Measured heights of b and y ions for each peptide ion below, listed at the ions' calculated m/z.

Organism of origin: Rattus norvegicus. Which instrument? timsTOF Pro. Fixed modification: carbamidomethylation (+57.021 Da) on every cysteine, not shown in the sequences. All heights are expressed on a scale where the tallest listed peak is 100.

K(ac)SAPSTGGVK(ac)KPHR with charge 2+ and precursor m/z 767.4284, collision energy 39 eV
258.1448;74 b2
312.1779;98 y2
329.1819;100 b3
409.2306;85 y3
537.3256;64 y4
707.4311;67 y5
806.4995;54 y6
827.4258;24 b9
863.5210;48 y7
920.5425;79 y8
997.5313;81 b10
1021.5901;94 y9
1108.6222;55 y10
1125.6262;82 b11
1205.6749;64 y11

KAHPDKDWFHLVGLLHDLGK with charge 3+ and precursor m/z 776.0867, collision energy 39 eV
317.2183;19 y3
337.1983;43 b3
398.2398;37 y7^2+
432.2453;30 y4
434.2510;8 b4
549.2780;35 b5
563.2775;25 b9^2+
569.3042;4 y5
601.3562;66 y11^2+
631.8069;72 b10^2+
674.8904;7 y12^2+
677.3729;26 b6
682.3882;29 y6
688.3489;100 b11^2+
737.8831;26 b12^2+
766.3939;32 b13^2+
767.9301;32 y13^2+
792.3999;37 b7
795.4723;39 y7
822.9359;24 b14^2+
825.4435;38 y14^2+
852.4938;39 y8
879.4779;30 b15^2+
889.4910;62 y15^2+
947.0045;18 y16^2+
948.0074;29 b16^2+
951.5622;39 y9
978.4792;13 b8
995.5309;24 y17^2+
1005.5209;28 b17^2+
1062.0629;34 b18^2+
1064.0603;27 y18^2+
1064.6462;36 y10
1099.5789;20 y19^2+
1125.5476;16 b9
1201.7052;34 y11
1262.6066;8 b10

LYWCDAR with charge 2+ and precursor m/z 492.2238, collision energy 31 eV
246.1561;66 y2
361.1830;45 y3
463.2340;66 b3
521.2137;52 y4
707.2930;100 y5
870.3563;16 y6

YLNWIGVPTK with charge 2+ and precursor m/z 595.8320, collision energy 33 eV
277.1547;89 b2
345.2133;89 y3
391.1976;88 b3
444.2816;47 y4
501.3031;83 y5
614.3872;69 y6
690.3610;59 b5
800.4665;100 y7
846.4509;68 b7
914.5094;84 y8
1027.5935;56 y9

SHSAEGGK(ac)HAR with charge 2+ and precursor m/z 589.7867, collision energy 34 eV
225.0982;79 b2
246.1561;39 y2
312.1302;39 b3
383.1674;44 b4
512.2100;42 b5
553.3205;16 y4
569.2314;21 b6
610.3420;34 y5
667.3635;93 y6
796.4060;39 y7
867.4431;41 y8
933.4173;21 b9
954.4752;100 y9

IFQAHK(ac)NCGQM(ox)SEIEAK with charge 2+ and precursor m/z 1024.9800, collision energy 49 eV
347.1925;100 y3
389.2183;86 b3
460.2766;92 y4
597.3143;54 b5
676.3512;70 y6
767.4199;12 b6
881.4628;58 b7
1008.4666;47 y9
1589.7047;67 y13

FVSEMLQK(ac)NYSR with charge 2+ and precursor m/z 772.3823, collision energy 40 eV
247.1441;34 b2
262.1510;35 y2
334.1761;50 b3
425.2143;27 y3
463.2187;45 b4
539.2573;39 y4
594.2592;16 b5
707.3433;79 b6
709.3628;44 y5
835.4019;25 b7
837.4213;100 y6
950.5054;54 y7
1005.5074;41 b8
1081.5459;28 y8
1119.5503;27 b9
1210.5885;24 y9
1282.6136;29 b10
1297.6205;24 y10